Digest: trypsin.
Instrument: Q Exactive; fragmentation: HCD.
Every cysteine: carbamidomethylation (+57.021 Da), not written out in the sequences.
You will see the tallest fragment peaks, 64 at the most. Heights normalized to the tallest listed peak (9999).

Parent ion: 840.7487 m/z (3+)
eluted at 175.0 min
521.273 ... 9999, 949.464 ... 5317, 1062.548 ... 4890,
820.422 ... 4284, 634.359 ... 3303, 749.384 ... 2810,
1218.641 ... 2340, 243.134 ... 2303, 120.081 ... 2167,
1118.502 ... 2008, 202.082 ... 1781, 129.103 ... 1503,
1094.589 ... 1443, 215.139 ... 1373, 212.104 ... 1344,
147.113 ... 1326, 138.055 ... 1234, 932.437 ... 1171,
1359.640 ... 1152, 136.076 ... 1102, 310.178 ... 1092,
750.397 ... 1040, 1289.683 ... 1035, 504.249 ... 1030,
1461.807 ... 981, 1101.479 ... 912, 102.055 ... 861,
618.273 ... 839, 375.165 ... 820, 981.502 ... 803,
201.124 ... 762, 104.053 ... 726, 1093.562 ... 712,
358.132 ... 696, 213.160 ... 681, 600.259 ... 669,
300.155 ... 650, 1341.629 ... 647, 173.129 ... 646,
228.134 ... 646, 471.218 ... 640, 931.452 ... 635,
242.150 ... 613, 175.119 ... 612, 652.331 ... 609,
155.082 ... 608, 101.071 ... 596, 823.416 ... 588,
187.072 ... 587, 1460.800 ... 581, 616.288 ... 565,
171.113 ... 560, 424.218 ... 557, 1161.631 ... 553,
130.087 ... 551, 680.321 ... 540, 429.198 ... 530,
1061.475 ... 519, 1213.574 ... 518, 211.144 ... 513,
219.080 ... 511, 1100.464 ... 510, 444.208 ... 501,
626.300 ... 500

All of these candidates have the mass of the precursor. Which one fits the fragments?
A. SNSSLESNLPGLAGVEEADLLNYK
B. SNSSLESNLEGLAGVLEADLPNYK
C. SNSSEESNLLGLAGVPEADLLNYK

B. Ion types: b and y; matched: 6 for A, 17 for B and 11 for C.

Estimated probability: 0.90
Assignments: {"147.113": "y(1)", "310.178": "y(2)", "424.218": "y(3)", "521.273": "y(4)", "634.359": "y(5)", "749.384": "y(6)", "820.422": "y(7)", "949.464": "y(8)", "1062.548": "y(9)", "1218.641": "y(11)", "1289.683": "y(12)", "202.082": "b(2)", "618.273": "b(6)", "932.437": "b(9)", "1061.475": "b(10)", "1118.502": "b(11)", "1359.640": "b(14)", "129.103": "y(1)-H2O", "130.087": "y(1)-NH3", "504.249": "y(4)-NH3", "931.452": "y(8)-H2O", "471.218": "b(5)-H2O", "600.259": "b(6)-H2O", "1101.479": "b(11)-NH3", "1213.574": "b(12)-H2O", "1341.629": "b(14)-H2O", "171.113": "internal-GL", "173.129": "internal-SL-CO", "187.072": "internal-EG", "201.124": "internal-SL", "211.144": "internal-LP", "212.104": "internal-PN", "213.160": "internal-VL", "215.139": "internal-LE-CO", "228.134": "internal-NL", "242.150": "internal-GLA", "243.134": "internal-LE", "300.155": "internal-LEG", "375.165": "internal-PNY", "429.198": "internal-LEAD", "444.208": "internal-LESN", "102.055": "imm(E)", "136.076": "imm(Y)"}